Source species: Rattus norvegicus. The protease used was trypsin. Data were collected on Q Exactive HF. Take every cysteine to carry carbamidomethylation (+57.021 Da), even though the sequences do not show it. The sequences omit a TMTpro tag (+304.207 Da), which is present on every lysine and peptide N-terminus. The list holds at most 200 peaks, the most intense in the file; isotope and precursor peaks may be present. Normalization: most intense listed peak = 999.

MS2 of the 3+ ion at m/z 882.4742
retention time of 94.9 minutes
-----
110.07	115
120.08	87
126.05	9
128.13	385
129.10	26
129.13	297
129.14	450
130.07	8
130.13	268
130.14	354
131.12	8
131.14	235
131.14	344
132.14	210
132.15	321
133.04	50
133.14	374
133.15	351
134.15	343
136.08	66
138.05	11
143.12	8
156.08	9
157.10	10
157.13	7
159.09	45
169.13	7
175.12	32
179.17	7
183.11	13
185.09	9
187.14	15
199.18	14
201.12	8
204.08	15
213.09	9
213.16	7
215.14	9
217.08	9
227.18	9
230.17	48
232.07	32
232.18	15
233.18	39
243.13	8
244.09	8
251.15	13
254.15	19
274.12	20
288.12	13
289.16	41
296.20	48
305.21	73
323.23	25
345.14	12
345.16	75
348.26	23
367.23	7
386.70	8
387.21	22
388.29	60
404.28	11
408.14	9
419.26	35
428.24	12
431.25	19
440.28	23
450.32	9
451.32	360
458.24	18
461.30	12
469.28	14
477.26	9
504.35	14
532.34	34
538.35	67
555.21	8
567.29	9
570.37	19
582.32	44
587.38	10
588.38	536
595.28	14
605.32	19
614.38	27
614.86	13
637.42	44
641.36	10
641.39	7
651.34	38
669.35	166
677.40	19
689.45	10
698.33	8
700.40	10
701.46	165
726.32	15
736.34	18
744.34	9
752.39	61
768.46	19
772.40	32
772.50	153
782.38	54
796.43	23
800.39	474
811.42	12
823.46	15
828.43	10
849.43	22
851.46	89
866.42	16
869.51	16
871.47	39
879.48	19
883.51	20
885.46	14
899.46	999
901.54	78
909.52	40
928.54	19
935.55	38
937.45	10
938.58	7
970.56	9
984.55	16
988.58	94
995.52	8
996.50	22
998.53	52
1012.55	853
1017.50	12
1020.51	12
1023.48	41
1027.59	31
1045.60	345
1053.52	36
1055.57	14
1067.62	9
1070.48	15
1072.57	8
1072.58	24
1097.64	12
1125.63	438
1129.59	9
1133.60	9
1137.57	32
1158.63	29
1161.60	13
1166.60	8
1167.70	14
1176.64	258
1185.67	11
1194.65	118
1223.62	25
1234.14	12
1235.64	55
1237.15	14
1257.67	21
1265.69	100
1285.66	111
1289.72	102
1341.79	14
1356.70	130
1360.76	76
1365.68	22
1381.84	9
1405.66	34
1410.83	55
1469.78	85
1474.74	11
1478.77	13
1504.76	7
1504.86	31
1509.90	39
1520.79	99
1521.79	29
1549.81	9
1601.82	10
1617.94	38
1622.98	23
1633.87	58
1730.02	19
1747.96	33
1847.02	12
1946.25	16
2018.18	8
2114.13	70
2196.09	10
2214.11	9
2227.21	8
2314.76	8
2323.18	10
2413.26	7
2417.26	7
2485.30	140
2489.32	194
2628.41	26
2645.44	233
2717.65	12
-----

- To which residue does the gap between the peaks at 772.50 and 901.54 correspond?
  Spacing 129.04 -> glutamate (E), residue mass 129.04.

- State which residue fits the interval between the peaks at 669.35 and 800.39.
  The gap is 131.04, which matches methionine (M), residue mass 131.04.

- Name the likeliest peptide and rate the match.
  YNSMVLICALMGSEALHK (prob. 99%)

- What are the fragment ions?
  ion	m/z
y1	451.32
y2	588.38
y3	701.46
y4	772.50
y5	901.54
y6	988.58
y7	1045.60
y8	1176.64
y9	1289.72
y10	1360.76
y11	1520.79
y12	1633.87
b2	582.32
b3	669.35
b4	800.39
b5	899.46
b6	1012.55
b7	1125.63
b8	1285.66
b9	1356.70
b10	1469.78
y2-H2O	570.37
y6-H2O	970.56
y7-H2O	1027.59
y8-H2O	1158.63
y11-NH3++	752.39
b3-H2O	651.34
b4-H2O	782.38
b6-NH3	995.52
a1	440.28
a3	641.36
a4	772.40
a5	871.47
a6	984.55
a7	1097.64
a8	1257.67
internal-LI-CO	199.18
internal-CA-CO	204.08
internal-VL	213.16
internal-SE	217.08
internal-LI	227.18
internal-CA	232.07
internal-LH	251.15
internal-IC	274.12
internal-SEA	288.12
internal-GSEA	345.14
internal-ICA	345.16
internal-LIC	387.21
internal-LICA	458.24
H immonium	110.07
C(cam) immonium	133.04
Y immonium	136.08
tag ion	305.21
reporter ion	128.13
reporter ion	129.13
reporter ion	129.14
reporter ion	130.13
reporter ion	130.14
reporter ion	131.14
reporter ion	131.14
reporter ion	132.14
reporter ion	132.15
reporter ion	133.14
reporter ion	133.15
reporter ion	134.15
y11 M+1	1521.79
Looks chimeric with: GDQFVFYEDWGETMVSK (3+, m/z 882.77): b2 477.26, y2 538.35, b3 605.32, y3 637.42, y4 768.46, b5 851.46, y5 869.51, b6 998.53, y7 1055.57, b7 1161.60, b9 1405.66